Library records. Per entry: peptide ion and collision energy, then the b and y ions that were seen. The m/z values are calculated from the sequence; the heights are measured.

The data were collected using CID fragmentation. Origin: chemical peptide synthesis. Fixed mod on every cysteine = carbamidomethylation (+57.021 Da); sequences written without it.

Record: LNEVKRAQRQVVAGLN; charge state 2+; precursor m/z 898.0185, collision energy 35
357.177	4	b3
456.245	3	b4
473.272	1	y5
548.323	5	b9^2+
584.340	3	b5
606.352	4	y11^2+
612.352	6	b10^2+
661.886	10	b11^2+
670.399	1	y12^2+
700.399	2	y7
711.420	41	b12^2+
719.934	20	y13^2+
740.441	8	b6
746.939	4	b13^2+
775.450	9	b14^2+
784.455	15	y14^2+
811.478	6	b7
831.992	100	b15^2+
841.476	52	y15^2+
856.500	5	y8
939.537	3	b8
1055.596	5	y10
1095.638	3	b9
1211.697	1	y11
1322.765	1	b11

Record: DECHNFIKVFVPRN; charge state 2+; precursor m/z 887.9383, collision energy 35
289.162	2	y2
386.215	50	y3
405.107	4	b3
430.261	1	y7^2+
485.283	34	y4
486.803	8	y8^2+
542.166	16	b4
560.337	11	y9^2+
572.266	1	b9^2+
617.359	8	y10^2+
632.352	82	y5
645.800	2	b10^2+
656.209	32	b5
685.888	33	y11^2+
695.335	3	b11^2+
731.420	77	y6
743.861	7	b12^2+
765.904	82	y12^2+
803.278	64	b6
821.912	92	b13^2+
830.425	94	y13^2+
859.515	100	y7
916.362	72	b7
972.599	52	y8
1044.457	20	b8
1119.667	47	y9
1143.525	21	b9
1233.710	42	y10
1290.594	37	b10
1370.769	9	y11
1389.662	71	b11
1486.715	2	b12

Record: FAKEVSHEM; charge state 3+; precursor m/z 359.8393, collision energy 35
150.058	6	y1
219.113	11	b2
238.629	6	b4^2+
252.100	2	y4^2+
279.101	4	y2
288.163	8	b5^2+
301.634	6	y5^2+
347.208	5	b3
400.208	20	b7^2+
416.160	3	y3
430.203	31	y7^2+
464.730	41	b8^2+
465.721	100	y8^2+
476.250	11	b4
503.192	42	y4
602.260	4	y5
662.351	1	b6
731.303	4	y6

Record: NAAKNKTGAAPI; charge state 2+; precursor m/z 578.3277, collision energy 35
186.087	7	b2
229.155	60	y2
257.124	9	b3
300.192	7	y3
385.219	1	b4
393.217	1	b8^2+
450.269	7	y9^2+
464.254	8	b10^2+
485.788	27	y10^2+
499.262	11	b5
512.780	10	b11^2+
521.306	6	y11^2+
529.298	8	y6
627.357	3	b6
657.393	7	y7
728.405	2	b7
771.436	30	y8
785.426	2	b8
856.464	14	b9
899.531	17	y9
927.501	100	b10
970.568	8	y10

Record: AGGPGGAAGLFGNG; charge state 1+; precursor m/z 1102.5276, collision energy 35
394.172	4	y4
397.183	3	b6
468.220	4	b7
507.256	4	y5
539.257	11	b8
564.278	9	y6
596.279	4	b9
635.315	29	y7
706.352	9	y8
709.363	33	b10
763.373	10	y9
820.395	5	y10
856.431	64	b11
913.453	26	b12
917.448	65	y11
974.469	100	y12
1027.496	65	b13
1031.490	5	y13